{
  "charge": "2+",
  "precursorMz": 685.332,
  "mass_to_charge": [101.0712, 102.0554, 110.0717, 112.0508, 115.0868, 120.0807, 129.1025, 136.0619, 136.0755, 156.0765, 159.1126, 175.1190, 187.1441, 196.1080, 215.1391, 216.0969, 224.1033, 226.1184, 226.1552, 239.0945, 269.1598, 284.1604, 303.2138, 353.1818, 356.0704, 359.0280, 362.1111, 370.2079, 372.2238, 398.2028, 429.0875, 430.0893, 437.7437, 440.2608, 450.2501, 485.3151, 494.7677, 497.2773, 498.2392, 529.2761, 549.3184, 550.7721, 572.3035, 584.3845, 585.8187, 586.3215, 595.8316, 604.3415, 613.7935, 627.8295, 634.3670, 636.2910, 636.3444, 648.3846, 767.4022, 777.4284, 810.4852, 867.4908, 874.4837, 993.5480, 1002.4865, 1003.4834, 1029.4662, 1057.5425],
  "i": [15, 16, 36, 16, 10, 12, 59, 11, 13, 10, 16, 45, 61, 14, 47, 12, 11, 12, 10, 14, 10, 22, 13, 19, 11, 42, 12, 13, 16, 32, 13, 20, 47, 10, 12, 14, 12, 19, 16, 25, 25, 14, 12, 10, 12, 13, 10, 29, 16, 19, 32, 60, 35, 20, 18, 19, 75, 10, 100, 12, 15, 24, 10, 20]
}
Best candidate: TIS[Phospho]NPEVVM[Oxidation]KR
How sure: almost certain, 99%
Next best: n/a
Modifications: phosphorylation on S3 and oxidation on M9
Share of listed intensity explained: 47%
Bond coverage: 9 of 10
Protein: Afadin (AFDN, P55196)
Species: Homo sapiens
Stretches of unproven order: T1-I2
Peak annotations: 102.0554: immonium E, 175.1190: y1+, 187.1441: a2+, 215.1391: b2+, 284.1604: b3-H3PO4+, 303.2138: y2+, 398.2028: b4-H3PO4+, 437.7437: y7++, 450.2501: y3+, 485.3151: y4-CH4SO+, 494.7677: y8++, 529.2761: y9-H3PO4++, 549.3184: y4+, 584.3845: y5-CH4SO+, 585.8187: y10-H3PO4++, 586.3215: y10-H3PO4++ M+1, 636.3444: prec-H3PO4++, 648.3846: y5+, 777.4284: y6+, 810.4852: y7-CH4SO+, 874.4837: y7+, 1057.5425: y9-H3PO4+

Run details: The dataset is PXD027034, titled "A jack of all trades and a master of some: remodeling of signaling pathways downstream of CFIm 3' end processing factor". Derived from Homo sapiens. Sample conditions: material: cultured cells (cell line). Acquisition instrument: Q Exactive HF.